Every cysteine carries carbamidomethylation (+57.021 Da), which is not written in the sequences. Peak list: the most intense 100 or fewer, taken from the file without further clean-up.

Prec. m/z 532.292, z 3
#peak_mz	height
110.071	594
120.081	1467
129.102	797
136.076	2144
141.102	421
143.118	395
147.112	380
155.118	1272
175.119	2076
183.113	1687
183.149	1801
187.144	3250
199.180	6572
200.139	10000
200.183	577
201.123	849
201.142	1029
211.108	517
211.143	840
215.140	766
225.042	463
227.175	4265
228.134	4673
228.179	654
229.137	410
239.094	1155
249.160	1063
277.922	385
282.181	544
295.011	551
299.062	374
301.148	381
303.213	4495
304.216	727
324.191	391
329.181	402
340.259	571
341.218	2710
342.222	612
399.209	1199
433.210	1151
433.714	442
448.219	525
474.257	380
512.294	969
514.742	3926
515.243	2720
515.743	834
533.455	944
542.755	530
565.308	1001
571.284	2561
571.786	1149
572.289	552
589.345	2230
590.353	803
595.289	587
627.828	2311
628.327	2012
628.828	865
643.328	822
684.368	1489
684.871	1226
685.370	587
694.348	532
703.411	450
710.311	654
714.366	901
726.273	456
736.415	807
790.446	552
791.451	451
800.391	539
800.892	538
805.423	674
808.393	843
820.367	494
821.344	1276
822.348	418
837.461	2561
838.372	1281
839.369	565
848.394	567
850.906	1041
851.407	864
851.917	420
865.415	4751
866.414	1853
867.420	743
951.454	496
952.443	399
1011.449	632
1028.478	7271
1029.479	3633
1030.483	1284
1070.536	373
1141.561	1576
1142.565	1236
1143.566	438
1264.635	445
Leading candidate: NLILIYGNEFDKR (prob. 0.99)
Modified residues: none | Order taken from the database: N1-L2, F10-D11
Explained peaks:
| m/z | ion |
|---|---|
| 120.08 | F immonium |
| 136.08 | Y immonium |
| 175.12 | y(1) |
| 199.18 | int. LI-CO |
| 200.14 | a(2) |
| 200.18 | int. LI-CO isotope |
| 201.14 | a(2) isotope |
| 211.11 | b(2)-NH3 |
| 227.18 | int. LI |
| 228.13 | b(2) |
| 228.18 | int. LI isotope |
| 229.14 | b(2) isotope |
| 303.21 | y(2) |
| 304.22 | y(2) isotope |
| 324.19 | b(3)-NH3 |
| 340.26 | int. LIL |
| 341.22 | b(3) |
| 342.22 | b(3) isotope |
| 433.21 | y(7)^2 |
| 433.71 | y(7)^2 isotope |
| 448.22 | int. IYGN |
| 514.74 | y(8)^2 |
| 515.24 | y(8)^2 isotope |
| 515.74 | y(8)^2 2nd isotope |
| 565.31 | y(4) |
| 571.28 | y(9)^2 |
| 571.79 | y(9)^2 isotope |
| 572.29 | y(9)^2 2nd isotope |
| 627.83 | y(10)^2 |
| 628.33 | y(10)^2 isotope |
| 628.83 | y(10)^2 2nd isotope |
| 684.37 | y(11)^2 |
| 684.87 | y(11)^2 isotope |
| 685.37 | y(11)^2 2nd isotope |
| 694.35 | y(5) |
| 808.39 | y(6) |
| 848.39 | y(7)-NH3 |
| 865.42 | y(7) |
| 866.41 | y(7) isotope |
| 867.42 | y(7) 2nd isotope |
| 1011.45 | y(8)-NH3 |
| 1028.48 | y(8) |
| 1029.48 | y(8) isotope |
| 1030.48 | y(8) 2nd isotope |
| 1141.56 | y(9) |
| 1142.57 | y(9) isotope |
| 1143.57 | y(9) 2nd isotope |

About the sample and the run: The analysed material came from Homo sapiens. Precursor fragmentation: HCD.